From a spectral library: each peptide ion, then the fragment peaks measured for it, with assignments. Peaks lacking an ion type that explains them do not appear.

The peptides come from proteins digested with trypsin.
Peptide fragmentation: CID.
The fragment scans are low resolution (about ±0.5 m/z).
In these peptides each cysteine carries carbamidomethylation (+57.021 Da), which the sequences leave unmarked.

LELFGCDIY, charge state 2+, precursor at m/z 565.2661
- 182.03 <45%> (y1)
- 356.11 <24%> (b3)
- 410.16 <43%> (y3)
- 503.12 <43%> (b4)
- 556.11 <64%> (prec-H2O++)
- 627.04 <34%> (y5)
- 720.24 <49%> (b6)
- 721.11 <20%> (b6 M+1)
- 774.18 <32%> (y6)
- 948.30 <100%> (b8)
- 949.30 <49%> (b8 M+1)
ID confidence: 95%